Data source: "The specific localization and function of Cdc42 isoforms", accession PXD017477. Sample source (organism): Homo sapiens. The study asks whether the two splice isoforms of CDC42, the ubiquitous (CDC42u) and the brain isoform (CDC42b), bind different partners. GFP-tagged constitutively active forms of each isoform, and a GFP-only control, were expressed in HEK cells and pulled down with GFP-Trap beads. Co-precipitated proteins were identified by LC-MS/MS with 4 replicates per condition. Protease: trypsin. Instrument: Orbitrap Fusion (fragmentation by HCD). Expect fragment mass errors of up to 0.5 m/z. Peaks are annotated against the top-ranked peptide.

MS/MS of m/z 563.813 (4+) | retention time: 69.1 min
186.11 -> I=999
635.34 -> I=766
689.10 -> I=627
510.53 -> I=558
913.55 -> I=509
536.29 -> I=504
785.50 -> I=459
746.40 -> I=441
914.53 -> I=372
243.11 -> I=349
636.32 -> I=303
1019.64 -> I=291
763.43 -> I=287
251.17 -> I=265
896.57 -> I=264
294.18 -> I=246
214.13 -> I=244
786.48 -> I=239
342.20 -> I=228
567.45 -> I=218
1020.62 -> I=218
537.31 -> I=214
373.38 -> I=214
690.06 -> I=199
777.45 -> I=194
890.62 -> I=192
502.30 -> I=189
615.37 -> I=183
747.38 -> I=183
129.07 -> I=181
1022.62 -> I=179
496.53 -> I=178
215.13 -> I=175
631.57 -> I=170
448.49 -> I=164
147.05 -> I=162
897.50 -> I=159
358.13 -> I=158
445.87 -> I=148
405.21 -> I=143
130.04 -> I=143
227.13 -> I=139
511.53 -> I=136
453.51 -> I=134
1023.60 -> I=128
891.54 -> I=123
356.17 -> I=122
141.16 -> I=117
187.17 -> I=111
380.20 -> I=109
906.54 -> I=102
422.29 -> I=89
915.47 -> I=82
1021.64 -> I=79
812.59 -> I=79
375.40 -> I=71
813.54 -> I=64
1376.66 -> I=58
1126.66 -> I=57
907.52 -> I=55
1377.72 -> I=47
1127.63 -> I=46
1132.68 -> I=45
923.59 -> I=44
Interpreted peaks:
- 129.07: y1-H2O
- 147.05: y1
- 251.17: b2
- 294.18: y2
- 380.20: b3
- 405.21: y3-NH3
- 422.29: y3
- 445.87: b8++
- 496.53: y8++
- 510.53: b9++
- 536.29: y4
- 537.31: y4 13C
- 631.57: b11++
- 635.34: y5
- 636.32: y5 13C
- 689.10: b12++
- 746.40: y6-NH3
- 747.38: y6-NH3 13C
- 763.43: y6
- 777.45: b7
- 890.62: b8
- 891.54: b8 13C
- 1019.64: b9
- 1020.62: b9 13C
- 1132.68: b10
- 1376.66: b12
- 1377.72: b12 13C
Best candidate: LHEKGVLLEIEDLQVNQFK [high]
Chemical formula: C102H166N26O31 | Backbone bonds with an ion: 14 of 18 | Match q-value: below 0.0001 | Protein match: Ras GTPase-activating-like protein IQGAP1 (IQGAP1, P46940) | Residues: 1568-1586 | Protein's organism: Homo sapiens | Precursor neutral mass: 2251.223 Da